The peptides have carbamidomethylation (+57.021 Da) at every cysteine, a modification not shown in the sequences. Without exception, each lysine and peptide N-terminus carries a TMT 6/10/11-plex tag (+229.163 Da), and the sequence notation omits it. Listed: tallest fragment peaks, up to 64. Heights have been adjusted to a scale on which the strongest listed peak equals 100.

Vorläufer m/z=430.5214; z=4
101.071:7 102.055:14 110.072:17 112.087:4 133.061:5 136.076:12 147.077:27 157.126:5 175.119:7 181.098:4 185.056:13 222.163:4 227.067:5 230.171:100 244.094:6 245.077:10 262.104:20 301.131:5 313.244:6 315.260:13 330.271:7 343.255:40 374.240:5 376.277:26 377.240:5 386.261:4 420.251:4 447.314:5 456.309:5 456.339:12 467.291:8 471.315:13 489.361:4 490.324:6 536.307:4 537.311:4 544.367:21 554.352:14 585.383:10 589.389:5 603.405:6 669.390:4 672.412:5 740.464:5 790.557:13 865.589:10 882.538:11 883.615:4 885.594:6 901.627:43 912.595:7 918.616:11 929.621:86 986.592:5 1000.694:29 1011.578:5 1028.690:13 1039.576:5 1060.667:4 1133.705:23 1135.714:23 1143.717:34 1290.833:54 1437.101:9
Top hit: IIESEQKGK (fairly confident)
Modifications: only the fixed ones; Formula: C68[13C]12H138N15[15N]3O22; Calculated monoisotopic mass: 1718.0547 Da; Intensity explained: 28%; Bonds covered: 7 of 8; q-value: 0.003; Protein's organism: Homo sapiens; Precursor neutral mass: 1718.056 Da
Interpreted peaks: 376.277: y1; 790.557: y3; 918.616: y4; 343.255: b1; 456.339: b2; 585.383: b3; 672.412: b4; 315.260: a1; 101.071: imm(Q); 102.055: imm(E); 230.171: intact tag

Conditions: Sample species: Homo sapiens. Conditions of this sample: strain: iPSC line with NKX2-1 GFP and SFTPC tdTomato reporters; material: iPSC-derived alveolar epithelial type 2 cells; genotype: doxycycline-inducible KRAS G12D in AAVS1; extract: whole proteome; tmt mix: doxycycline vs vehicle. Cleaved with trypsin. Acquisition instrument: Q Exactive HF-X. Multiply charged fragments may be listed at their singly charged m/z, since the data were charge-deconvoluted.